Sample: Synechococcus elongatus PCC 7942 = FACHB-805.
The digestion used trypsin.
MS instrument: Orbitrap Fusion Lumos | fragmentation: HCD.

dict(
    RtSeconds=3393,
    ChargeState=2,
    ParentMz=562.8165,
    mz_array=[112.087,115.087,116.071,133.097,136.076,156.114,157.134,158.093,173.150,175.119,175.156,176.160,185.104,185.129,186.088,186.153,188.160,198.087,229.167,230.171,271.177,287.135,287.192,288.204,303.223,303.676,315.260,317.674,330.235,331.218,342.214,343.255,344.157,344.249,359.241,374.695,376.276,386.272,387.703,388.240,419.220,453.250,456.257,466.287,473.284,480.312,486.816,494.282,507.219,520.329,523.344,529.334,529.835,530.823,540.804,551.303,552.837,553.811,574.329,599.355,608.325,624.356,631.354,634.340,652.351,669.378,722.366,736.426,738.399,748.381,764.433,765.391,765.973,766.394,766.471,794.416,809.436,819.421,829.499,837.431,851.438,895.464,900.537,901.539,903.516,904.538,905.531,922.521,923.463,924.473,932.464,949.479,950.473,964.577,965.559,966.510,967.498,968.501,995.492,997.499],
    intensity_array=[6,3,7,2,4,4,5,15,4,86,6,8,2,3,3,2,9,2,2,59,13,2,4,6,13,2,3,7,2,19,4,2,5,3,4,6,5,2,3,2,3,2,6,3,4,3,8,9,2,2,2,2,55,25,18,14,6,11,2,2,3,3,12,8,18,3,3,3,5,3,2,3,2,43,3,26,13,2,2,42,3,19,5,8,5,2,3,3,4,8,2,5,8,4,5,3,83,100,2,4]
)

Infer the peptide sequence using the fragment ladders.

Precursor at m/z 562.8165 and 2+, hence neutral mass 1123.618 Da.

y-ion ladder, read starting at the C-terminus, from H2O plus a proton (19.018):
y1 175.119: +156.101 = R
y2 288.204: +113.085 = L/I
y3 359.241: +71.037 = A
y4 473.284: +114.043 = N
y5 574.329: +101.045 = T
y6 631.354: +57.025 = G
y7 794.416: +163.062 = Y
Whole peptide (MH+) minus the last y ion: 330.21 = T with the terminal +229.16

From the N-terminus, the b series, with one proton (1.007) as its origin:
b1 331.218: +330.211 = T with the terminal +229.16
b2 494.282: +163.064 = Y
b3 551.303: +57.021 = G
b4 652.351: +101.048 = T
b5 766.394: +114.043 = N
b6 837.431: +71.037 = A
From the last b ion to the whole peptide (MH+, less water): 269.18 = possibly L/I + R

The spectrum matches (tmt)-TYGTNAIR, whose calculated mass is 1123.619 Da. Telling L from I takes more than these masses.

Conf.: 0.99
Identified fragments:
imm. R-NH3	112.087
imm. Y	136.076
y1-NH3	158.093
y1	175.119
tag ion	230.171
y2-NH3	271.177
internal-TNA	287.135
y2	288.204
a1	303.223
b1	331.218
y3-NH3	342.214
internal-GTNA	344.157
y3	359.241
y4-NH3	456.257
a2	466.287
y4	473.284
b2	494.282
b3	551.303
precursor-H2O 2+	553.811
y5	574.329
a4	624.356
y6	631.354
b4-H2O	634.340
b4	652.351
a5	738.399
b5-H2O	748.381
b5	766.394
y7	794.416
a6	809.436
b6-H2O	819.421
b6	837.431